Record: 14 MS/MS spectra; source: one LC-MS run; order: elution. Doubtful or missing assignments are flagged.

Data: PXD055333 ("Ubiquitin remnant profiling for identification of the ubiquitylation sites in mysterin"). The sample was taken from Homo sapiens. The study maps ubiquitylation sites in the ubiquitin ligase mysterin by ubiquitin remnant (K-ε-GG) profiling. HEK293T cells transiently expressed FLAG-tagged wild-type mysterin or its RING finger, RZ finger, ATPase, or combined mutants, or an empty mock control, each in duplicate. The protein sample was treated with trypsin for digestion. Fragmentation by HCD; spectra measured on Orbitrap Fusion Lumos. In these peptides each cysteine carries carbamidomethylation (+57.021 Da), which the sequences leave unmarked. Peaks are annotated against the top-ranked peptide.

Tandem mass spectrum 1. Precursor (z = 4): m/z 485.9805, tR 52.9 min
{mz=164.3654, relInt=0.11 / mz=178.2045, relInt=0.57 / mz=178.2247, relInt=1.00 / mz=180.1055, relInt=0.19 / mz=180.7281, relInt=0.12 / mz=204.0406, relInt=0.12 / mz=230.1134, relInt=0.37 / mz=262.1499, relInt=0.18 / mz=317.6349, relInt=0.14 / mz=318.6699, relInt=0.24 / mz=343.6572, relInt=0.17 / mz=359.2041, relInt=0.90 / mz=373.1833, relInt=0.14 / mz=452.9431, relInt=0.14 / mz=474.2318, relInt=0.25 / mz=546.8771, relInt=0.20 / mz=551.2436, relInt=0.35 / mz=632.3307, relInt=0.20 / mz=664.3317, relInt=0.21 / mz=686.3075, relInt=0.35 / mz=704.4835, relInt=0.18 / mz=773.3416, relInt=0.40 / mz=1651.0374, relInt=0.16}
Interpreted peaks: [(262.15, "y2 +SR"), (359.20, "y3 +P"), (180.11, "y3(2+)"), (474.23, "y4 +D"), (686.31, "y6 +PD"), (343.66, "y6(2+)"), (773.34, "y7 +S"), (551.24, "b5"), (664.33, "b6 +L")]
Best candidate: SGKYDLDFK(+114.04)SPDDPSR
Probability: 90%
Mods: a diglycine remnant of ubiquitin on K9
Molecular formula: C83H125N23O31
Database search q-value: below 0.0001
Order taken from the database: S1-D5, D7-K9, P11-D12, S15-R16

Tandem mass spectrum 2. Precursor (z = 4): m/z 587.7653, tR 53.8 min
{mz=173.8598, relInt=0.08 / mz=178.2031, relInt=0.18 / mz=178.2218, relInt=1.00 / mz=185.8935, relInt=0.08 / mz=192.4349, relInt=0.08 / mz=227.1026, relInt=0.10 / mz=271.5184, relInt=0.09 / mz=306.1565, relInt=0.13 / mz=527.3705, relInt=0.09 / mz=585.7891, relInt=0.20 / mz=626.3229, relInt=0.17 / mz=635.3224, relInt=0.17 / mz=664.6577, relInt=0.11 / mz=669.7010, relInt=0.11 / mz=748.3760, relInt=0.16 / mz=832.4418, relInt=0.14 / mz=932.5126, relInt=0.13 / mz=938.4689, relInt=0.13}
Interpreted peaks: [(306.16, "y2 +MR"), (585.79, "y9(2+)"), (635.32, "y10(2+) +V"), (748.38, "y12(2+) +PE"), (626.32, "y10-H2O(2+)")]
Best candidate: SSFQCENPEVGLGEK(+114.04)EHMR
Probability: 60%

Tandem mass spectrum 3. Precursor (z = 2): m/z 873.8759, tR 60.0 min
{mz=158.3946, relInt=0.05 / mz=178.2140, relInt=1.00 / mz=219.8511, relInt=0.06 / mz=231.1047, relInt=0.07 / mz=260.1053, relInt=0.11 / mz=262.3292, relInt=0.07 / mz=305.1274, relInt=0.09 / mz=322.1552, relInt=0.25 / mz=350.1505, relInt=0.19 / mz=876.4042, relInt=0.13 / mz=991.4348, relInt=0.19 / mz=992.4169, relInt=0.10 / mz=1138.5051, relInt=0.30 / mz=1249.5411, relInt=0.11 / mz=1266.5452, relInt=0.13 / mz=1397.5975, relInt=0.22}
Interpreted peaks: [(876.40, "y6"), (991.43, "y7 +D"), (1138.51, "y8 +F"), (1266.55, "y9 +Q"), (1397.60, "y10 +M"), (350.15, "b2 +WY"), (1249.54, "y9-NH3"), (322.16, "a2"), (260.11, "int. MQ")]
Best candidate: WYMQFDDDEK(+114.04)QK
Probability: 80%
Other contenders: WYMQFDDDEKQK(+114.04), probability 10%

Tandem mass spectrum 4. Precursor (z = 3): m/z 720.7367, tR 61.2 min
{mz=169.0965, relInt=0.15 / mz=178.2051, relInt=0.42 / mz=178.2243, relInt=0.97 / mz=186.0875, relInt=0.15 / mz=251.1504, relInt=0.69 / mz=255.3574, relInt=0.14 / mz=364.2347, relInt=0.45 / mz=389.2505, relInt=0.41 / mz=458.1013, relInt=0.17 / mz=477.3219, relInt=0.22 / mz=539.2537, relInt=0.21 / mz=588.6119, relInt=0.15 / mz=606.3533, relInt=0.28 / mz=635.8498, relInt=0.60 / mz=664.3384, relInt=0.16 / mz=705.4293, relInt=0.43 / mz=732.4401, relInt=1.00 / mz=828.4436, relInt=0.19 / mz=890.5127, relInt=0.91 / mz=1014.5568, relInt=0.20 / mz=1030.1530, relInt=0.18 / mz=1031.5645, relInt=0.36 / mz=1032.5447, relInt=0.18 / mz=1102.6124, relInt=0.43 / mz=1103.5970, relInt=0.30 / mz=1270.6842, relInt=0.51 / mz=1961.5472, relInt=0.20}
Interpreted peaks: [(389.25, "y2 +K(+114.04)K"), (732.44, "y5 +PFV"), (1031.56, "y8 +GNQ"), (1270.68, "y11 +PAA"), (635.85, "y11(2+)"), (251.15, "b2 +LH"), (364.23, "b3 +I"), (477.32, "b4 +I"), (705.43, "b6 +EV"), (890.51, "b8 +GQ"), (169.10, "int. PA"), (186.09, "int. GQ"), (539.25, "int. PAAGNQ")]
Best candidate: LHIIEVGQPAAGNQPFVK(+114.04)K
Probability: 98%
Mods: a diglycine remnant of ubiquitin on K18
Molecular formula: C98H158N28O27
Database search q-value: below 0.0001
Order taken from the database: L1-H2, E5-V6, G7-Q8, P9-A11, G12-Q14, P15-V17, K18-K19

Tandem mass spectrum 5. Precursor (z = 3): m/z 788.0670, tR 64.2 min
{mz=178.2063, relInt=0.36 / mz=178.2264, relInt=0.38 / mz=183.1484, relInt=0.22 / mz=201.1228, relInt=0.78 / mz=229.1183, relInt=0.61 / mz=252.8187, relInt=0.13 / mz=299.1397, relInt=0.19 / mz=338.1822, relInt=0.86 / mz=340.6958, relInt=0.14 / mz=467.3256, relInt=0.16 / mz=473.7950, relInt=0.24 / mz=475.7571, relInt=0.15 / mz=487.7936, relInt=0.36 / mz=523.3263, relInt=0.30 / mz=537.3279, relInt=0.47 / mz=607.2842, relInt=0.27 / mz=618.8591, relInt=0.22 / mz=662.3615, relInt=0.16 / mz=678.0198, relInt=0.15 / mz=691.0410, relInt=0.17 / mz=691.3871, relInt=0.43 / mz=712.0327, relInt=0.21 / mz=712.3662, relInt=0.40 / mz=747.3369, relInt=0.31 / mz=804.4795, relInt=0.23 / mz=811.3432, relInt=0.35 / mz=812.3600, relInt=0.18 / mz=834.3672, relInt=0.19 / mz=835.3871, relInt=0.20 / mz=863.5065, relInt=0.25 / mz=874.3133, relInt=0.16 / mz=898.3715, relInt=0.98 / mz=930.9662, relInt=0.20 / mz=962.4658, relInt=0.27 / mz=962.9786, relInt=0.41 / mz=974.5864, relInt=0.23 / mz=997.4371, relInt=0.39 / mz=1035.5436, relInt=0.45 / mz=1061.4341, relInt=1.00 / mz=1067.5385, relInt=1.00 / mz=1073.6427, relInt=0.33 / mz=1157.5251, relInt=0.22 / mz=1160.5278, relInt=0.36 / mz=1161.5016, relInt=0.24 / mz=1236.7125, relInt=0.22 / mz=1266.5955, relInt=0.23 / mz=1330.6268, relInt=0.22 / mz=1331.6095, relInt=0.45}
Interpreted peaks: [(338.18, "y2 +YR"), (607.28, "y5 +GPD"), (811.34, "y7 +GM(+15.99)"), (898.37, "y8 +S"), (1061.43, "y9 +Y"), (962.47, "y16(2+)"), (1067.54, "y18(2+) +PI"), (712.03, "y18(3+)"), (229.12, "b2 +VE"), (747.34, "y7-CH4SO"), (997.44, "y9-CH4SO"), (1035.54, "y18-CH4SO(2+)"), (201.12, "a2"), (691.39, "int. PITK(+114.04)H"), (712.37, "y18(3+) isotope")]
Best candidate: VEPITK(+114.04)HIGLVYSGM(+15.99)GPDYR
Probability: 90%
Mods: a diglycine remnant of ubiquitin on K6 and oxidation on M15
Molecular formula: C105H164N28O32S
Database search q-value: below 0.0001
Order taken from the database: V1-E2, P3-I4, T5-V11, G14-M15, G16-D18, Y19-R20

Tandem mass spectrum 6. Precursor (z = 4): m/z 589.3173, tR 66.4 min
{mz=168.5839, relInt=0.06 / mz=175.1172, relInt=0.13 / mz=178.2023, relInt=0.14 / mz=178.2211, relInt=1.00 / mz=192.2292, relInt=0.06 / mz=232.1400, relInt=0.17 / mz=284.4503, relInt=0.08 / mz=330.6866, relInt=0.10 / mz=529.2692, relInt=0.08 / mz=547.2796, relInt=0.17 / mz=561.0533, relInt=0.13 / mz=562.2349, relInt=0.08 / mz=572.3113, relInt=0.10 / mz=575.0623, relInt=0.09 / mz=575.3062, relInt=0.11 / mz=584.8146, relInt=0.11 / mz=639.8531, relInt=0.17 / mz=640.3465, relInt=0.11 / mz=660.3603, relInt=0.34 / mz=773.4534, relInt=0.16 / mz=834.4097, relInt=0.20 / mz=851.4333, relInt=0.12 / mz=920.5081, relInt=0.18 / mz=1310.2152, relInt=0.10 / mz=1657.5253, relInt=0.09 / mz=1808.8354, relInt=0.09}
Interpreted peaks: [(175.12, "y1 +R"), (547.28, "y4 +EKD"), (660.36, "y5 +L"), (330.69, "y5(2+)"), (773.45, "y6 +L"), (920.51, "y7 +F"), (639.85, "y11(2+)"), (572.31, "b6"), (834.41, "b8 +FD"), (529.27, "y4-H2O"), (584.81, "precursor-H2O(4+)")]
Best candidate: RLASGSFDK(+114.04)TASVFLLEKDR
Probability: 90%
Mods: a diglycine remnant of ubiquitin on K9
Molecular formula: C103H168N30O33
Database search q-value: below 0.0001
Order taken from the database: R1-S6, F7-D8, T10-V13, E17-D19

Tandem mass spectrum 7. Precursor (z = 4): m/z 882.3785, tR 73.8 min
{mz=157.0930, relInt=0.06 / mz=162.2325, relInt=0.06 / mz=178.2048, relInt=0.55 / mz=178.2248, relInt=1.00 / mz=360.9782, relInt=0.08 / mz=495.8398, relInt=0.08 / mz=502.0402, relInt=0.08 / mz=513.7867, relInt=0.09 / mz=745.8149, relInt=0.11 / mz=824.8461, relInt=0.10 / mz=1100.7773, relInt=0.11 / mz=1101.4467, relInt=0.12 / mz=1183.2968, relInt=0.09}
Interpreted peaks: [(745.81, "y12(2+)"), (824.85, "y14(2+) +TG"), (1100.78, "y27(3+)")]
Best candidate: ILPGNMK(+114.04)DNFWEM(+15.99)GDTGPCGPCSEIHYDR
Probability: 30%
Other contenders: ILPGNM(+15.99)K(+114.04)DNFWEMGDTGPCGPCSEIHYDR, probability 30%

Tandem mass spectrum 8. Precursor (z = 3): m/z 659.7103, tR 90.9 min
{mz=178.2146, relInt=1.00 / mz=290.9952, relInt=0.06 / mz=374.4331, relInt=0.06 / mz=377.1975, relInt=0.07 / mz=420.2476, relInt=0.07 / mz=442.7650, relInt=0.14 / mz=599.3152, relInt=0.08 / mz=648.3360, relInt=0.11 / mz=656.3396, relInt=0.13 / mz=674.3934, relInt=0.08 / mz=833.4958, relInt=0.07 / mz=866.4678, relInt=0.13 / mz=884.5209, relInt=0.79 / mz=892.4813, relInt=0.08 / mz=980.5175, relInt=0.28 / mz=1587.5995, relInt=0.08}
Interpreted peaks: [(674.39, "y6"), (884.52, "y8 +PL"), (442.77, "y8(2+)"), (599.32, "b5"), (656.34, "b6 +G"), (377.20, "b7(2+) +P"), (866.47, "b8 +L"), (980.52, "b9 +N")]
Best candidate: K(+114.04)EGGLGPLNIPLLADVTR
Probability: 90%
Mods: a diglycine remnant of ubiquitin on K1
Molecular formula: C87H149N25O27
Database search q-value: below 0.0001
Order taken from the database: K1-L5, P11-L12, L13-R18

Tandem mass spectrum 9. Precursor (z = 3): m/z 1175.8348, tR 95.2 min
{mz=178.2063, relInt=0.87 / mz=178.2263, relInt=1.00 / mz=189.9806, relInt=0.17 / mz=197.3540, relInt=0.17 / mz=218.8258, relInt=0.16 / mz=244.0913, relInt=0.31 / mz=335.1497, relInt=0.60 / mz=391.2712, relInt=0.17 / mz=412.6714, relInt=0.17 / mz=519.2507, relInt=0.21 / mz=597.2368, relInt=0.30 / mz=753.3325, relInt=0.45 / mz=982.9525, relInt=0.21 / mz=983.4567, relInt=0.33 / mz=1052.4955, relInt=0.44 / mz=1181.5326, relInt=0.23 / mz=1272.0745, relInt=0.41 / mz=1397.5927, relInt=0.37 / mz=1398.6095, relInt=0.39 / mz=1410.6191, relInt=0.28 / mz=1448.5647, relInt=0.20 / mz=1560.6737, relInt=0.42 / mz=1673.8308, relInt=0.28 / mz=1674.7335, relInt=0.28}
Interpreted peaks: [(335.15, "y2 +CR"), (597.24, "y4 +FD"), (753.33, "y6 +GV"), (1052.50, "y8 +GK(+114.04)"), (1181.53, "y9 +E"), (1397.59, "y11 +SE"), (1560.67, "y12 +Y"), (982.95, "y15(2+) +YQL"), (244.09, "b2 +NE"), (983.46, "y15(2+) isotope")]
Best candidate: NESCSENYTTDFIYQLYSEEGK(+114.04)GVFDCR
Probability: 90%
Mods: a diglycine remnant of ubiquitin on K22
Molecular formula: C150H217N39O56S2
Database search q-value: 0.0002
Order taken from the database: N1-E2, S3-I13, Y14-L16, S18-E19, G21-K22, G23-V24, F25-D26, C27-R28

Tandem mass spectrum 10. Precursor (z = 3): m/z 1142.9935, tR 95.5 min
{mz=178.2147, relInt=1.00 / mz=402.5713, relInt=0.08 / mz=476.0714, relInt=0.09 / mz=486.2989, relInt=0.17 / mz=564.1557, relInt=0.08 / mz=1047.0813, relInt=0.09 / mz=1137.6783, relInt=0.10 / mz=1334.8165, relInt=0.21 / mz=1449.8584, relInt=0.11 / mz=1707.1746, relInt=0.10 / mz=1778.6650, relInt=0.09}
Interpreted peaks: [(486.30, "y3 +PK(+114.04)K"), (1334.82, "y11"), (1047.08, "b20(2+)")]
Best candidate: NDEELNKLLGKVTIAQGGVLPNIQAVLLPK(+114.04)K
Probability: 55%
Other contenders: NDEELNKLLGKVTIAQGGVLPNIQAVLLPKK(+114.04), probability 5%

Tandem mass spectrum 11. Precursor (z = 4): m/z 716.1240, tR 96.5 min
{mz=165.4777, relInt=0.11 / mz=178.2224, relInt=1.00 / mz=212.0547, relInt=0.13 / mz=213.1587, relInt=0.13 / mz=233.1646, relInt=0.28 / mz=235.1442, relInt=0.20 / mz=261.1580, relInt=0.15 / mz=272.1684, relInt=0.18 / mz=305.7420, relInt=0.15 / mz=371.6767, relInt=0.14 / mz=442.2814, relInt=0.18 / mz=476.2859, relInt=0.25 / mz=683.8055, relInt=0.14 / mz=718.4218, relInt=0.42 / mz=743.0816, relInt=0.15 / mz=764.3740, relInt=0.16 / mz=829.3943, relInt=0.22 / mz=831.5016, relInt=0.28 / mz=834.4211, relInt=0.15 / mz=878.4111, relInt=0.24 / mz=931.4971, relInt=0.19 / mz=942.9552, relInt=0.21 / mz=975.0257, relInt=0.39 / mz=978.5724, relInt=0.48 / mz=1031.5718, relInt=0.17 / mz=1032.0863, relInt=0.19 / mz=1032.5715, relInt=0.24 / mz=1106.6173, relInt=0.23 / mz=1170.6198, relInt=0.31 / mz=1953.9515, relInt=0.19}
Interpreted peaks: [(476.29, "y4"), (718.42, "y5 +K(+114.04)"), (831.50, "y6 +L"), (978.57, "y7 +F"), (1106.62, "y8 +Q"), (764.37, "b13(2+)"), (878.41, "b15(2+) +EV")]
Best candidate: KDPDMVKDIINEEEVQFLK(+114.04)TLSR
Probability: 90%
Mods: a diglycine remnant of ubiquitin on K19
Molecular formula: C124H205N33O42S
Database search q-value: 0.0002
Order taken from the database: K1-E13, E14-V15, T20-R23

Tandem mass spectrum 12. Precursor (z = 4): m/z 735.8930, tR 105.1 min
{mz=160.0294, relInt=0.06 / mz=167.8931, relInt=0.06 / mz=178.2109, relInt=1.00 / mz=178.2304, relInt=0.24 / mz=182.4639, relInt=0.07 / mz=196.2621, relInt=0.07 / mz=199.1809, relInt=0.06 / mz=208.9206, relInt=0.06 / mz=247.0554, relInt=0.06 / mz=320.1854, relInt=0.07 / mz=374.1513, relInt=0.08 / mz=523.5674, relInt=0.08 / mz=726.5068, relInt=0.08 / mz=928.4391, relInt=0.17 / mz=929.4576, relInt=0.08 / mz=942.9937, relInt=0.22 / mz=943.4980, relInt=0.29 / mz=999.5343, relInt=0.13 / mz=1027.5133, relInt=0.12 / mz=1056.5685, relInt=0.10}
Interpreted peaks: [(928.44, "y8"), (1027.51, "y9 +V"), (942.99, "y15(2+)"), (999.53, "y16(2+) +L"), (943.50, "b8"), (1056.57, "b9 +L"), (374.15, "int. MNQ")]
Best candidate: ETIIMNQILPYIK(+114.04)ELVSDTNQHVK
Probability: 60%

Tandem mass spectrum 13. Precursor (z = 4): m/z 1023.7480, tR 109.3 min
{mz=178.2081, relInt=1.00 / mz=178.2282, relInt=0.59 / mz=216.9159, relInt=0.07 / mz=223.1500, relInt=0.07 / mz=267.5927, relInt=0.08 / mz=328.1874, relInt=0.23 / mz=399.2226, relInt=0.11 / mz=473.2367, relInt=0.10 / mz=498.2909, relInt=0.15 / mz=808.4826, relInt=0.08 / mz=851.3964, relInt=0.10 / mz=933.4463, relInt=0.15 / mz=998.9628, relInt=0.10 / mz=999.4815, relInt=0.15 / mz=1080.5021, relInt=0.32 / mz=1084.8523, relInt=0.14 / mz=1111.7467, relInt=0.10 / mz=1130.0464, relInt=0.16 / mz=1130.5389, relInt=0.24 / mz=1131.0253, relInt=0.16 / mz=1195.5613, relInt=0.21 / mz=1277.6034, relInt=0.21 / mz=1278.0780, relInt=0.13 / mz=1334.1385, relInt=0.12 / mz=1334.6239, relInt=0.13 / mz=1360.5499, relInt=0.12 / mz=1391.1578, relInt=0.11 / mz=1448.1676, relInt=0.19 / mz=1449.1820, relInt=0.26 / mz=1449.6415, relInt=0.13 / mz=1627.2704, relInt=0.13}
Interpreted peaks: [(933.45, "y15(2+)"), (998.96, "y16(2+) +M"), (1080.50, "y17(2+) +Y"), (1130.05, "y18(2+) +V"), (1195.56, "y19(2+) +M"), (1448.17, "y23(2+)"), (1084.85, "y26(3+) +PFI"), (328.19, "b3 +VDI"), (498.29, "b5 +VA"), (851.40, "y14-NH3(2+)"), (399.22, "int. DIVA"), (473.24, "int. DPFI"), (1130.54, "y18(2+) isotope")]
Best candidate: VDIVAINDPFIDLNYMVYMFQYDSTHGK(+114.04)FHGTVK
Probability: 60%
Other contenders: VDIVAINDPFIDLNYMVYMFQYDSTHGKFHGTVK(+114.04), probability 30%

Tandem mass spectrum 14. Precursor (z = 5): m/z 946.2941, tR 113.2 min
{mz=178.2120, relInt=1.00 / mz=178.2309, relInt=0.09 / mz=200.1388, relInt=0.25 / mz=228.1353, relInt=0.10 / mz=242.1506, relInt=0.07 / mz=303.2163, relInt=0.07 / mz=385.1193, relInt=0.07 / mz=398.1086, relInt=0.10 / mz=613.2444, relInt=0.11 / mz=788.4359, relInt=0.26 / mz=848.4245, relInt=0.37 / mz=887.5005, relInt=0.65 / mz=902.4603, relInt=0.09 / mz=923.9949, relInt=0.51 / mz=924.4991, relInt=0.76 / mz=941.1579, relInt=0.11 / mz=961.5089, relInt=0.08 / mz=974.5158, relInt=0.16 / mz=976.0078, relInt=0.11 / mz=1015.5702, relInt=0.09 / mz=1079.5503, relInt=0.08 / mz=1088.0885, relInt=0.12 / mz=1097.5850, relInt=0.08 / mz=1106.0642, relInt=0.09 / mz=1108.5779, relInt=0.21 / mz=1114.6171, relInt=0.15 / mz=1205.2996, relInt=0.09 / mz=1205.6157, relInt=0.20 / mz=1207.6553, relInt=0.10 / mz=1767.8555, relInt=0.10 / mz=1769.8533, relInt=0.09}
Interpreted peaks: [(303.22, "y2 +KR"), (848.42, "y7"), (961.51, "y8 +L"), (1108.58, "y9 +F"), (1207.66, "y10 +V"), (923.99, "y16(2+)"), (974.52, "y17(2+) +T"), (1088.09, "y19(2+) +QV"), (1205.30, "y30(3+)"), (228.14, "b2 +NI"), (902.46, "b8"), (1015.57, "b9 +L"), (1114.62, "b10 +V"), (1079.55, "y19-NH3(2+)"), (1097.59, "b10-NH3"), (200.14, "a2"), (242.15, "int. IQ"), (613.24, "int. PQEEE"), (924.50, "y16(2+) isotope")]
Best candidate: NIPPYFVALVPQEEELDDQK(+114.04)IQVTPPGFQLVFLPFADDKR
Probability: 90%
Mods: a diglycine remnant of ubiquitin on K20
Molecular formula: C220H332N52O64
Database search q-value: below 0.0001
Order taken from the database: N1-I2, P3-A8, P11-I21, Q22-V23, P25-L30, P34-D38, K39-R40